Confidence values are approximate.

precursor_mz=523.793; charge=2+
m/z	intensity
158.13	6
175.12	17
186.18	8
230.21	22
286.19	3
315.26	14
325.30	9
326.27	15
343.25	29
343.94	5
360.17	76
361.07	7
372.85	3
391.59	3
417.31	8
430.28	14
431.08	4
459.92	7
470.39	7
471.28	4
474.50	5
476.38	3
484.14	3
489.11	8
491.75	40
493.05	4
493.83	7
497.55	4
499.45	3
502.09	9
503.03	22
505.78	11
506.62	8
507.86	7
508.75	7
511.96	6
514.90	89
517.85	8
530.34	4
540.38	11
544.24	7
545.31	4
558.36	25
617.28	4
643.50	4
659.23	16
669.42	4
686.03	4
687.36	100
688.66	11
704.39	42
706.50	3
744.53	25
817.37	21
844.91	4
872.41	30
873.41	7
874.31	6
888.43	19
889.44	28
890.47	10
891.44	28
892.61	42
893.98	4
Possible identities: {"(+229.16)-LSQEGQR": "99%"}
Modifications: a TMT 6/10/11-plex tag on the N-terminus
Monoisotopic mass: 1045.5719 Da
Cleavages seen: 6 of 6
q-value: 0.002
Taxon: Paratrimastix pyriformis
Precursor neutral mass: 1045.571 Da
Marked peaks: 175.12 [y1] | 360.17 [y3] | 617.28 [y5] | 704.39 [y6] | 343.25 [b1] | 430.28 [b2] | 558.36 [b3] | 687.36 [b4] | 744.53 [b5] | 872.41 [b6] | 158.13 [y1-NH3] | 286.19 [y2-NH3] | 540.38 [b3-H2O] | 669.42 [b4-H2O] | 315.26 [a1] | 530.34 [a3] | 514.90 [precursor-H2O^2+] | 361.07 [y3 13C] | 431.08 [b2 13C] | 873.41 [b6 13C]

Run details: The sample was prepared from Paratrimastix pyriformis. Experimental condition: material: cells; tmt channels: differential centrifugation subcellular fractions (LOPIT). The proteins were cleaved with trypsin. Spectra from Orbitrap Fusion, fragmentation method CID. MS2 resolution: low (0.5 m/z tolerance).